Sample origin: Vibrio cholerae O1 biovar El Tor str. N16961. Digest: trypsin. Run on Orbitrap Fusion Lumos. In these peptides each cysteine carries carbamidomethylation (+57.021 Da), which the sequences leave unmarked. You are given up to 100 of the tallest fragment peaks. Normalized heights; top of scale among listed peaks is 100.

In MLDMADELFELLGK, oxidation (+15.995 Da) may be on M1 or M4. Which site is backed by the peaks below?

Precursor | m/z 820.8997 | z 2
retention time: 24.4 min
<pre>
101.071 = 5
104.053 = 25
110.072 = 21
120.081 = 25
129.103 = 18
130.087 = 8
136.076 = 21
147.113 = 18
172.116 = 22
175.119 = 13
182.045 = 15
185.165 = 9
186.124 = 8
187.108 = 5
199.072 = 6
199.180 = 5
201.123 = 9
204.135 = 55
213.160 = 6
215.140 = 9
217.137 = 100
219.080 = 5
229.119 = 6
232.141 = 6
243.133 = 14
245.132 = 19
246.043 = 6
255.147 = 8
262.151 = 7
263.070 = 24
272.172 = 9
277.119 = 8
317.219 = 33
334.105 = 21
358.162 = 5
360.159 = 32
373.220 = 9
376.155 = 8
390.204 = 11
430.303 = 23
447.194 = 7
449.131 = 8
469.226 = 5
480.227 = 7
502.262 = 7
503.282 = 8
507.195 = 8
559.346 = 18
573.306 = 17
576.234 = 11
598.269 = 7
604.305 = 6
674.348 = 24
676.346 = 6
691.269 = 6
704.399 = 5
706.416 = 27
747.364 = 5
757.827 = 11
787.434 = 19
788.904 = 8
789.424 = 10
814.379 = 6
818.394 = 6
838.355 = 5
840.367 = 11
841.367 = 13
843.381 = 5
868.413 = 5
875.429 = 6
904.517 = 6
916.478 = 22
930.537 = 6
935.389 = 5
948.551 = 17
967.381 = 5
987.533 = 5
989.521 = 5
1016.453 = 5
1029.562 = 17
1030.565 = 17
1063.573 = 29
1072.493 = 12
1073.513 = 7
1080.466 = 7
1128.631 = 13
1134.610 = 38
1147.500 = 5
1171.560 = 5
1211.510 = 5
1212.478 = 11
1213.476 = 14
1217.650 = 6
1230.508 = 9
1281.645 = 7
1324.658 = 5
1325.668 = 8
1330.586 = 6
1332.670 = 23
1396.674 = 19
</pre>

The site that agrees with b2 at 245.132, b3 at 360.159 and y12 at 1396.674 is M4 and not M1. The site is M4, that is, MLDM[+15.9949]ADELFELLGK.

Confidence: 99%
Assigned peaks:
a2	217.137
y2	204.135
y10	1134.610
y3	317.219
b3	360.159
y9	1063.573
y6	706.416
imm(F)	120.081
imm(M)	104.053
internal DM[+15.9949]	263.070
y4	430.303
y12-CH4SO	1332.670
internal DM[+15.9949]A	334.105
y12	1396.674
b2	245.132
y5	559.346
y1	147.113
y1-H2O	129.103
y8	948.551
internal EL	243.133
internal ELF	390.204
internal EL-CO	215.140
internal LD-CO	201.123
y2-H2O	186.124
b4	507.195
y1-NH3	130.087
internal LDM[+15.9949]	376.155
precursor-CH4SO^2+	788.904
internal FE	277.119
y11	1281.645
internal LDM[+15.9949]A	447.194
y8-H2O	930.537
y11-CH4SO	1217.650
internal LD	229.119
y2-NH3	187.108
b10-CH4SO	1147.500
internal DEL	358.162
b8	935.389
internal M[+15.9949]A	219.080
b10	1211.510
Probably co-isolated: HSIMENQMDGSVVLEITAETPR/3 at m/z 819.73, with y1 175.119, y2 272.172, y3 373.220, b4 469.226, y4 502.262, b5 598.269, y6 674.348, y7 787.434, b7 840.367, y8 916.478, y9 1029.562, y10 1128.631